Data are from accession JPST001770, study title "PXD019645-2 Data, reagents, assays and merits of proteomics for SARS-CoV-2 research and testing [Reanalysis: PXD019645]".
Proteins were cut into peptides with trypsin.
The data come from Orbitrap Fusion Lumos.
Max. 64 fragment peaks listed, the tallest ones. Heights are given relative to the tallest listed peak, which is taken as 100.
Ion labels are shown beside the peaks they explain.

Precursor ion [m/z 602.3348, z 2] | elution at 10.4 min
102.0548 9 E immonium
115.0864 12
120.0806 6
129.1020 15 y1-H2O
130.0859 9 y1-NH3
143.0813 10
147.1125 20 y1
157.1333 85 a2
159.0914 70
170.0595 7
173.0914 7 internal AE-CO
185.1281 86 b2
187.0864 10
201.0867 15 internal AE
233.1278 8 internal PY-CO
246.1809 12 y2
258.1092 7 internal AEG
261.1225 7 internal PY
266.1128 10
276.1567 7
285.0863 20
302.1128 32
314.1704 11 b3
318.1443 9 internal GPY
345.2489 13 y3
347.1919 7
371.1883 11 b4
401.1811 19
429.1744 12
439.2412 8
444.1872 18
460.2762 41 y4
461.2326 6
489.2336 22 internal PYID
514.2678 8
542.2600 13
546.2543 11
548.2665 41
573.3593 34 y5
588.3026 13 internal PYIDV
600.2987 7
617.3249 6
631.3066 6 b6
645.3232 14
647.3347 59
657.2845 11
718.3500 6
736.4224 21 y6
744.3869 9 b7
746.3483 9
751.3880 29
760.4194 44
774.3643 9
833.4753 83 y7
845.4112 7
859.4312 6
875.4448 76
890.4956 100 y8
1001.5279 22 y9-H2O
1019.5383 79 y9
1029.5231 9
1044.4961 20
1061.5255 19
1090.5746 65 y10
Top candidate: IAEGPYIDVVK [99%]
Modifications: none | Monoisotopic mass: 1202.6547 Da | Explained intensity: 56% | Bonds covered: 10 of 10 | Residues the ladder does not order: none